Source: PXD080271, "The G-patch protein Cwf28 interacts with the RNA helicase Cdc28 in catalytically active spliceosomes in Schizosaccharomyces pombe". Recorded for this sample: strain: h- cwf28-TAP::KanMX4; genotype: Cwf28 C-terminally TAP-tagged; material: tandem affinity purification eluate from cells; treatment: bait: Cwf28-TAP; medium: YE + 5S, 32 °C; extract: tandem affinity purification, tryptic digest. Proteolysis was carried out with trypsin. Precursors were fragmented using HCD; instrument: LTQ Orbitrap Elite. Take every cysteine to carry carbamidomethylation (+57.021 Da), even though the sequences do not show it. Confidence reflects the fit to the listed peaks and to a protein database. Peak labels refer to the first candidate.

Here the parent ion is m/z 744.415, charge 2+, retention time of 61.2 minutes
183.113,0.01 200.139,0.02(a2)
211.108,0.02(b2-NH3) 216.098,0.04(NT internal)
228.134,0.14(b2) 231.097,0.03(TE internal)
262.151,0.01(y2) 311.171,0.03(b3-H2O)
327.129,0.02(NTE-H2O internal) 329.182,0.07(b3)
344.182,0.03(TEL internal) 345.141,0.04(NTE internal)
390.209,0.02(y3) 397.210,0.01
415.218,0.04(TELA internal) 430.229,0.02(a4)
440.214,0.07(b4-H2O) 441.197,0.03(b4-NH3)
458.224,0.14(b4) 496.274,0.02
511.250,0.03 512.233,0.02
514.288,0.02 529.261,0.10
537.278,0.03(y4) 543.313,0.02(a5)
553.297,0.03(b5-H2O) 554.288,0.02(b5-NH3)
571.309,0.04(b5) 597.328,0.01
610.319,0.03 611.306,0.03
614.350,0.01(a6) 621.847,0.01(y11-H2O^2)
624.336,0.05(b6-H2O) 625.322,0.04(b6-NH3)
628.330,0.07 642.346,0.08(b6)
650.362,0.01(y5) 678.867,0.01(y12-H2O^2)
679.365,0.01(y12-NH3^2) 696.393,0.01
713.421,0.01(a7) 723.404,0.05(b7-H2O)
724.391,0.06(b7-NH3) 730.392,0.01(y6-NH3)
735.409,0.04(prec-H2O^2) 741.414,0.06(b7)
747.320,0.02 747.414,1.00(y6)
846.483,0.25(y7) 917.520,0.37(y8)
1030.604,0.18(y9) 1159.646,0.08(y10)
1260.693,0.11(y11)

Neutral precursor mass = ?
Neutral mass: 1486.815 Da; formula: (m/z − 1.00728) × 2.

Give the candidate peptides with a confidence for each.
INTELAVPIFQSR (high, 99%)

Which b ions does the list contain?
b2, b3, b4, b5, b6 and b7.

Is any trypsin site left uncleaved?
Count: 0.

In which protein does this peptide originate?
Pre-mRNA-splicing factor cwf24 (cwf24, Q9P6R8), residues 16 to 28.